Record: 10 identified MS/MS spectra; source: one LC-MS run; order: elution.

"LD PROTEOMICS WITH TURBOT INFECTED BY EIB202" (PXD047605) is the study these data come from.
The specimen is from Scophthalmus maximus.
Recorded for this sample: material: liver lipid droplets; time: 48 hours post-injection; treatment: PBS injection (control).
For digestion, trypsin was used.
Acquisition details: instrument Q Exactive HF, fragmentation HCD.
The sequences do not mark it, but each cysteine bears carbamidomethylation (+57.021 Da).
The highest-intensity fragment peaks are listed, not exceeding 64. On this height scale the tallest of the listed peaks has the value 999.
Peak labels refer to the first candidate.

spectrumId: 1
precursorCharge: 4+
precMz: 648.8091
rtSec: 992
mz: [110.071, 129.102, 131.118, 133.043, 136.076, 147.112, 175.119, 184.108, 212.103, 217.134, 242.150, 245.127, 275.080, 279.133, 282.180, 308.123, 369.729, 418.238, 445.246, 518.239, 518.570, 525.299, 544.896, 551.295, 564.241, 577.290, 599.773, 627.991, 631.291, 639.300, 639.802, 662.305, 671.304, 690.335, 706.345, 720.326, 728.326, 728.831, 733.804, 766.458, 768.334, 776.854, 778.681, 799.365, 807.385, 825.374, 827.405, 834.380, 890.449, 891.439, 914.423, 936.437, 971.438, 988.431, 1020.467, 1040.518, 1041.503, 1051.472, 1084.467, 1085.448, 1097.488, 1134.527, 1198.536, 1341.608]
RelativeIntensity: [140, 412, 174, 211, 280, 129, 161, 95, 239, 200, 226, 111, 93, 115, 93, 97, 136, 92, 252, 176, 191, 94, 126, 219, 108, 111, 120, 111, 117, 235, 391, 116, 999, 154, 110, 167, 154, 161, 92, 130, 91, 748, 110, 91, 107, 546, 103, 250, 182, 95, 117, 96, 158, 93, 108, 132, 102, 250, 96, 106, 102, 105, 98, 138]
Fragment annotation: 147.112 y1 +K | 564.241 y4 +CEQ | 720.326 y6 +GV | 834.380 y7 +N | 971.438 y8 +H | 1341.608 y11 +PCL | 671.304 y11^2+ | 728.326 y12^2+ +N | 776.854 y13^2+ +P | 518.239 y13^3+ | 242.150 b2 +LQ | 766.458 b7 | 1040.518 b9 +CN | 129.102 y1-H2O | 662.305 y11-H2O^2+ | 768.334 y13-NH3^2+ | 825.374 y14-NH3^2+ | 110.071 imm(H) | 133.043 imm(C(cam)) | 518.570 y13^3+ 13C | 728.831 y12^2+ 13C
Proposed sequence: LQKPEGLCNPNPCLHNGVCEQK
ID confidence: 0.90
Alternatives: nothing close
Modifications: only the fixed ones
Calculated mass: 2591.2043 Da
Bonds covered: 10 of 21
Source protein: trypsin (A0A8D3AIM7)
Location: 41-62
Species: Scophthalmus maximus
Order taken from the database: L1-Q2, K3-L7, C8-N9, P12-L14, G17-V18, C19-Q21

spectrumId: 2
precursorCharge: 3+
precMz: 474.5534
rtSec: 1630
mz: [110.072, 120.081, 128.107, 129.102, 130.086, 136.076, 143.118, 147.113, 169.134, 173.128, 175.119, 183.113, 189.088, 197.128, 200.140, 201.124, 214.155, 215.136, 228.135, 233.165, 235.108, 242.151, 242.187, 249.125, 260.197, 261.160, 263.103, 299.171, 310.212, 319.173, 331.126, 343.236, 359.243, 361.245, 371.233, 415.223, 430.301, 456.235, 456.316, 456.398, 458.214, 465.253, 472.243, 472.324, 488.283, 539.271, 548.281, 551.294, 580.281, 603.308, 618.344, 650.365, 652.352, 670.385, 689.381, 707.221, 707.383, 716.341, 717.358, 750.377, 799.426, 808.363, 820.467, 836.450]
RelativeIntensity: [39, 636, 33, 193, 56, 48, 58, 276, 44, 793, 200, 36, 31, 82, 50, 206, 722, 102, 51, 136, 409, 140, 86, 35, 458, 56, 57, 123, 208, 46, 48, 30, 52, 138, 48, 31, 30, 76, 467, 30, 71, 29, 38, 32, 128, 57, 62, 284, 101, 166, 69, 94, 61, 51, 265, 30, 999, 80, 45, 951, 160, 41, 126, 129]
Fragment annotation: 175.119 y1 +R | 319.173 y3 +SG | 456.235 y4 +H | 415.223 y7^2+ +ILM[+15.9949] | 472.243 y8^2+ +N | 580.281 y10^2+ +SE | 263.103 b2 +DF | 539.271 y5-CH4SO | 652.352 y6-CH4SO | 548.281 y10-CH4SO^2+ | 235.108 a2 | 110.072 imm(H) | 120.081 imm(F)
Proposed sequence: DFSENILM[+15.9949]HSGR
ID confidence: 0.99
Alternatives: nothing close
Modifications: oxidation on M8
Calculated mass: 1420.6405 Da
Bonds covered: 6 of 11
Order taken from the database: D1-F2, S3-E4, I6-M8, S10-G11

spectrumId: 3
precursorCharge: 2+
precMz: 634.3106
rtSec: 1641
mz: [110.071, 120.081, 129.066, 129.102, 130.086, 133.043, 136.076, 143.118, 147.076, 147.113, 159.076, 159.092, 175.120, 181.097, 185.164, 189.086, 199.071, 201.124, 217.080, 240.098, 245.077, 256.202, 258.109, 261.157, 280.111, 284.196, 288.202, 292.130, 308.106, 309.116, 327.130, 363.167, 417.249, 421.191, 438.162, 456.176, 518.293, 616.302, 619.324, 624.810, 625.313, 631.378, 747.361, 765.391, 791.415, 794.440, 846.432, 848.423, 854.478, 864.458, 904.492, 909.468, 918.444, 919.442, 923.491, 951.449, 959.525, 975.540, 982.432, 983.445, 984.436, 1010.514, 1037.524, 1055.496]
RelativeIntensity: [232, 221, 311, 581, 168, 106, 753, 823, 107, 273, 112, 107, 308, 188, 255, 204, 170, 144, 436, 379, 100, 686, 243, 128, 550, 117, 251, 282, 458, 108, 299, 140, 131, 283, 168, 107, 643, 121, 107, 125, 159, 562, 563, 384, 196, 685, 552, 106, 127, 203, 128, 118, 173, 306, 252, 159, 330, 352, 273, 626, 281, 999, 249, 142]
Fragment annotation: 175.120 y1 +R | 288.202 y2 +L | 417.249 y3 +E | 518.293 y4 +T | 631.378 y5 +L | 794.440 y6 +Y | 923.491 y7 +E | 1010.514 y8 +S | 258.109 b2 +EQ | 240.098 b2-H2O | 327.130 b3-H2O | 456.176 b4-H2O | 625.313 parent-H2O^2+ | 136.076 imm(Y)
Proposed sequence: EQSEYLTELR
ID confidence: 0.99
Alternatives: nothing close
Modifications: none
Calculated mass: 1266.6092 Da
Bonds covered: 8 of 9
Order taken from the database: E1-Q2

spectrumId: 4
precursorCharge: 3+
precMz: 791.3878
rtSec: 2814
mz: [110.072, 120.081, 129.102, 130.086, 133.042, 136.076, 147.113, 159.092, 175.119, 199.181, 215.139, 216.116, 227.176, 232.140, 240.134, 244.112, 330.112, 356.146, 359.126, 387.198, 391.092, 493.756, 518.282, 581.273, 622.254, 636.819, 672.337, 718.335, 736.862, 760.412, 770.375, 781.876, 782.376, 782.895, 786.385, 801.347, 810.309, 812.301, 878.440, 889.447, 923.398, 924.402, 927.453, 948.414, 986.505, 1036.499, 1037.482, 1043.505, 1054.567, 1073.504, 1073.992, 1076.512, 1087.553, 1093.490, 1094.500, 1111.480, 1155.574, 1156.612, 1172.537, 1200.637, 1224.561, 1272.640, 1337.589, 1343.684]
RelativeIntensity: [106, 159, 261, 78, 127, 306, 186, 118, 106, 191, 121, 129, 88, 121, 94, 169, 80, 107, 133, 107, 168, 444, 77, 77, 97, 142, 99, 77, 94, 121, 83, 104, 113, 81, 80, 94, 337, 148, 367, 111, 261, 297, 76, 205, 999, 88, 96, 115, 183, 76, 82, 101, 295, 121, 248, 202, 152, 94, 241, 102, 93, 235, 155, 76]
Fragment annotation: 147.113 y1 +K | 518.282 y4 +LEE | 760.412 y6 +EL | 889.447 y7 +E | 986.505 y8 +P | 493.756 y8^2+ | 1087.553 y9 +T | 1200.637 y10 +L | 1043.505 b9 | 1172.537 b10 +E | 129.102 y1-H2O | 130.086 y1-NH3 | 240.134 b2-H2O | 356.146 int PEE
Proposed sequence: EKELENTQAELTPEELLEEK
ID confidence: 0.90
Alternatives: nothing close
Modifications: none
Calculated mass: 2371.1642 Da
Bonds covered: 8 of 19
Order taken from the database: E1-A9, E15-L16, L17-E19

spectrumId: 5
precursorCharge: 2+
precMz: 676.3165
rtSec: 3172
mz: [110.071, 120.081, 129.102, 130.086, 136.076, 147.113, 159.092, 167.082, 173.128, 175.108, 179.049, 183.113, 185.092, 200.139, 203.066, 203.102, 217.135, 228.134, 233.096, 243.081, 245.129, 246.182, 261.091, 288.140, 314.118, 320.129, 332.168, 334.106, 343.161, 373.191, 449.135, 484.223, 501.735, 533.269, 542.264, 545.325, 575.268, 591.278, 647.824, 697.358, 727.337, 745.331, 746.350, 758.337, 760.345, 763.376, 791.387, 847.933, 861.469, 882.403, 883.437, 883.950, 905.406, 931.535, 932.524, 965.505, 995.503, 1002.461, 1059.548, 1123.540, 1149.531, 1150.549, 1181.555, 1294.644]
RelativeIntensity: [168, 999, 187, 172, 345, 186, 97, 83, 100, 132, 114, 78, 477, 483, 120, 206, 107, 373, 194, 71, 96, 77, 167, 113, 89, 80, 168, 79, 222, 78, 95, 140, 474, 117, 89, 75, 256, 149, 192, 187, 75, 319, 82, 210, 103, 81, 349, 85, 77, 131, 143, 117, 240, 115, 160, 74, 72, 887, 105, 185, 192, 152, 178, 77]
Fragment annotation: 147.113 y1 +K | 542.264 y4 +YMT | 758.337 y6 +SE | 905.406 y7 +F | 1002.461 y8 +P | 501.735 y8^2+ | 1149.531 y9 +F | 575.268 y9^2+ | 203.102 b2 +TT | 129.102 y1-H2O | 130.086 y1-NH3 | 185.092 b2-H2O | 175.108 a2 | 217.135 int FP-CO | 233.096 int MT | 245.129 int FP | 120.081 imm(F) | 136.076 imm(Y)
Proposed sequence: TTFPFSEYMTK
ID confidence: 0.99
Alternatives: nothing close
Modifications: none
Calculated mass: 1350.6166 Da
Bonds covered: 6 of 10
Order taken from the database: S6-E7, Y8-T10
Looks chimeric with: EMALGMVIGELHPDDRDK [z=3] - 261.091 b2 | 533.269 y4 | 882.403 y7 | 1181.555 y10 | 1294.644 y11

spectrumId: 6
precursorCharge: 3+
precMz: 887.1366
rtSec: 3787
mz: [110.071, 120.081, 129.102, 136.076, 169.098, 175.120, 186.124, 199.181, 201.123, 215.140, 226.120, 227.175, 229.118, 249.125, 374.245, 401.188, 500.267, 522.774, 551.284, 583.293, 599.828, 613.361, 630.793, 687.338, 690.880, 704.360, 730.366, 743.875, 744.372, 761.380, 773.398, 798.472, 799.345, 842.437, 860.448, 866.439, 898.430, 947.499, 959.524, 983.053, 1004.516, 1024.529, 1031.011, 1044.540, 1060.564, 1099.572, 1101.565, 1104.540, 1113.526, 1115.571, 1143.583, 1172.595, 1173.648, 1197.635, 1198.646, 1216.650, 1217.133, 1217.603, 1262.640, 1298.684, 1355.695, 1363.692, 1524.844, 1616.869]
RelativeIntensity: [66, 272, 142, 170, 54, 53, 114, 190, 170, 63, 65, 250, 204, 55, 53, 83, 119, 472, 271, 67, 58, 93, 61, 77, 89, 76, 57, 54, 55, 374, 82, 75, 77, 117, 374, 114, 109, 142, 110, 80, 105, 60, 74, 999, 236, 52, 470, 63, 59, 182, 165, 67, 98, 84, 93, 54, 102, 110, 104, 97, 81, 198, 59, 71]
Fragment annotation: 175.120 y1 +R | 704.360 y6 | 761.380 y7 +G | 860.448 y8 +V | 959.524 y9 +V | 1060.564 y10 +T | 1173.648 y11 +I | 1044.540 y19^2+ | 1143.583 y21^2+ +PT | 1217.133 y22^2+ +F | 227.175 b2 +II | 374.245 b3 +F | 687.338 b12^2+ | 743.875 b13^2+ +L | 842.437 y8-H2O | 199.181 a2 | 201.123 int TV | 215.140 int IT | 120.081 imm(F) | 744.372 b13^2+ 13C
Proposed sequence: IIFPTADDKDQELITVVGTEEAVR
ID confidence: 0.90
Alternatives: nothing close
Modifications: none
Calculated mass: 2658.3752 Da
Bonds covered: 11 of 23
Order taken from the database: P4-T5, A6-E12, T19-V23

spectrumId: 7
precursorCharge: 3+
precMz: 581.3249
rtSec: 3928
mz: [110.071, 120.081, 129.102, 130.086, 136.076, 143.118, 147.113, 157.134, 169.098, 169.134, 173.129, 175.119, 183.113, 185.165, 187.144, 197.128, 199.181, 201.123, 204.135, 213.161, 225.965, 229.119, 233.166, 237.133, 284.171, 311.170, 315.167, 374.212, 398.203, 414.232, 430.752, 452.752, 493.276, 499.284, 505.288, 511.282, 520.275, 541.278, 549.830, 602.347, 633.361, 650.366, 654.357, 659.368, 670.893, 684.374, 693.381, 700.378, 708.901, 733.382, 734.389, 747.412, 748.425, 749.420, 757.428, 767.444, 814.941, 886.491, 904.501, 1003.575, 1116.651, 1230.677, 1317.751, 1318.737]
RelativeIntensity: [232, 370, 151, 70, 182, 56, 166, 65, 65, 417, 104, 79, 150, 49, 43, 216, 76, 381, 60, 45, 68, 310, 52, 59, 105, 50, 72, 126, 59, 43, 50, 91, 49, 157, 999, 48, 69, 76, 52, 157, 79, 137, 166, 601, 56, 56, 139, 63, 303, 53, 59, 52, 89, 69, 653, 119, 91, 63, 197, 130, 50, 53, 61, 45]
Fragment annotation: 147.113 y1 +K | 284.171 y2 +H | 541.278 y4 +QE | 654.357 y5 +L | 767.444 y6 +L | 904.501 y7 +H | 452.752 y7^2+ | 1003.575 y8 +V | 1116.651 y9 +I | 602.347 y10^2+ +S | 659.368 y11^2+ +N | 708.901 y12^2+ +V | 757.428 y13^2+ +P | 505.288 y13^3+ | 814.941 y14^2+ +D | 229.119 b2 +LD | 129.102 y1-H2O | 130.086 y1-NH3 | 886.491 y7-H2O | 493.276 y8-H2O^2+ | 549.830 y9-H2O^2+ | 650.366 y11-H2O^2+ | 748.425 y13-H2O^2+ | 201.123 a2 | 169.134 int PV-CO | 185.165 int IV-CO | 197.128 int PV | 213.161 int IV | 237.133 int VH | 311.170 int PVN | 315.167 int NSI | 398.203 int PVNS | 414.232 int VNSI | 110.071 imm(H)
Proposed sequence: LDPVNSIVHLLQEHK
ID confidence: 0.99
Alternatives: nothing close
Modifications: none
Calculated mass: 1740.9523 Da
Bonds covered: 13 of 14
Order taken from the database: Q12-E13

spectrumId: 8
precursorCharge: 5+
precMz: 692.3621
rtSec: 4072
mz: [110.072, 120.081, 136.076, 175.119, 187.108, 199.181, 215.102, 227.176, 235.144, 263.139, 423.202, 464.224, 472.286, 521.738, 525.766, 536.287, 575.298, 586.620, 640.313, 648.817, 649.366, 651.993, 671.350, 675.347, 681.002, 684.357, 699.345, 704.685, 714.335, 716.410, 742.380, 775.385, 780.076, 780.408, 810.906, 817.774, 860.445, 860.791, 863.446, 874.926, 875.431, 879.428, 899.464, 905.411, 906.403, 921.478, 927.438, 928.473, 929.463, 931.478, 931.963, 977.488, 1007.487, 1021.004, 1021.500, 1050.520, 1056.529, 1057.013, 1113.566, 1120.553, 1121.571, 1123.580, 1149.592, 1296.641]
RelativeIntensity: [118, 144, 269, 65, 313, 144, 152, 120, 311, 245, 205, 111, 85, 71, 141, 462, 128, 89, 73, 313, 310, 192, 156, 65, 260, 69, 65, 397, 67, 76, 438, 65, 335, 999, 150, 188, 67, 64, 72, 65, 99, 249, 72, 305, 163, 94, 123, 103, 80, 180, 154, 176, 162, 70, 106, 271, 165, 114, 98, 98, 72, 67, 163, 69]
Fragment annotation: 175.119 y1 +R | 905.411 y8 | 521.738 y9^2+ +H | 775.385 y14^2+ | 810.906 y15^2+ +A | 586.620 y16^3+ +H | 977.488 y18^2+ +PV | 651.993 y18^3+ | 1021.004 y19^2+ +S | 681.002 y19^3+ | 1056.529 y20^2+ +A | 704.685 y20^3+ | 742.380 y21^3+ +L | 780.076 y22^3+ +L | 817.774 y23^3+ +I | 860.445 y24^3+ +Q | 263.139 b2 +VY | 879.428 b8 | 1007.487 b9 +Q | 235.144 a2 | 187.108 int SV | 199.181 int IL-CO | 227.176 int IL | 110.072 imm(H) | 136.076 imm(Y) | 1021.500 y19^2+ 13C
Proposed sequence: VYMGLTDVQILLASPVHAASVHIHPGYDNPSR
ID confidence: 0.90
Alternatives: nothing close
Modifications: none
Calculated mass: 3456.7612 Da
Bonds covered: 14 of 31
Order taken from the database: V1-Y2, M3-V8, P15-V16, A19-I23, P25-S31
Looks chimeric with: DVIQNHLTEVM[+15.9949]MLLTM[+15.9949]R [z=3] - 215.102 b2 | 423.202 y3 | 536.287 y4 | 649.366 y5 | 780.408 y6 | 921.478 b8 | 1050.520 b9 | 1149.592 b10

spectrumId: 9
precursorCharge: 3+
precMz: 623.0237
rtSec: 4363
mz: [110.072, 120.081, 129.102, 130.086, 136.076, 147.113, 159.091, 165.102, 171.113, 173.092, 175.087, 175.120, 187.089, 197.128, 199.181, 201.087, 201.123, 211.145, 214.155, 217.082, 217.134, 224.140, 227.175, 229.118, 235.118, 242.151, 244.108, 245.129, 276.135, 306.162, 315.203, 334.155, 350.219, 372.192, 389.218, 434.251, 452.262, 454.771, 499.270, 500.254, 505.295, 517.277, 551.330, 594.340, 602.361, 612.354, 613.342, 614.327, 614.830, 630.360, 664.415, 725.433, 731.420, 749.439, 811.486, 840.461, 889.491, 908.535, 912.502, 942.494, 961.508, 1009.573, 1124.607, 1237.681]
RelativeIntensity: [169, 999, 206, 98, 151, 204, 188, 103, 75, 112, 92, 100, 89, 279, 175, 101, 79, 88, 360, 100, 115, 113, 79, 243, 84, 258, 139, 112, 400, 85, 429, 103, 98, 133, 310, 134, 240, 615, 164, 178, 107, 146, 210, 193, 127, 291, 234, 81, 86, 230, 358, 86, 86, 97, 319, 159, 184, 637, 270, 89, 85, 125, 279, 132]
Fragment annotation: 147.113 y1 +K | 315.203 y3 +PA | 452.262 y4 +H | 551.330 y5 +V | 664.415 y6 +L | 811.486 y7 +F | 908.535 y8 +P | 454.771 y8^2+ | 505.295 y9^2+ +T | 1124.607 y10 +D | 242.151 b2 +QL | 389.218 b3 +F | 517.277 b4 +Q | 630.360 b5 +I | 129.102 y1-H2O | 130.086 y1-NH3 | 201.123 y2-NH3 | 434.251 y4-H2O | 224.140 b2-H2O | 372.192 b3-NH3 | 499.270 b4-H2O | 500.254 b4-NH3 | 612.354 b5-H2O | 725.433 b6-H2O | 840.461 b7-H2O | 942.494 b8-NH3 | 214.155 a2 | 199.181 int II-CO | 217.082 int DT | 217.134 int PF-CO | 227.175 int II | 229.118 int ID | 235.118 int HP | 245.129 int PF | 276.135 int FQ | 350.219 int LVH | 594.340 int PFLVH | 110.072 imm(H) | 120.081 imm(F)
Proposed sequence: QLFQIIDTPFLVHPAK
ID confidence: 0.99
Alternatives: nothing close
Modifications: none
Calculated mass: 1866.0404 Da
Bonds covered: 13 of 15
Order taken from the database: Q1-L2, P14-A15

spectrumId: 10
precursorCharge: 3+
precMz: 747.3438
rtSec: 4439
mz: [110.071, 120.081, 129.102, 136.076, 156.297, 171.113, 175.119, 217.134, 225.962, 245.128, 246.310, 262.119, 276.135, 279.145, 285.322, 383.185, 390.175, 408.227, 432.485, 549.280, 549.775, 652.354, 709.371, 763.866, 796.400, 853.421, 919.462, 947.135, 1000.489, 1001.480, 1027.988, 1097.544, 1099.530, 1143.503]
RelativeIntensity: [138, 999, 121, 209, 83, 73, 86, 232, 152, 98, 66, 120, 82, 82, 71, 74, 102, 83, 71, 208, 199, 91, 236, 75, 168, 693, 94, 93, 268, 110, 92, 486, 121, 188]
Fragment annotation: 408.227 y3 +NFK | 652.354 y5 +PF | 709.371 y6 +G | 796.400 y7 +S | 853.421 y8 +G | 1000.489 y9 +F | 1097.544 y10 +P | 549.280 y10^2+ | 262.119 b3 +GGF | 390.175 b4 +Q | 1143.503 b11 | 129.102 y1-H2O | 763.866 y14-NH3^2+ | 217.134 int PF-CO | 245.128 int PF | 276.135 int FQ | 120.081 imm(F) | 136.076 imm(Y)
Proposed sequence: GGFQSGYQGFNPFGSGPFNFK
ID confidence: 0.90
Alternatives: nothing close
Modifications: none
Calculated mass: 2239.0123 Da
Bonds covered: 9 of 20
Order taken from the database: G1-F3, S5-N11, P17-F18, N19-K21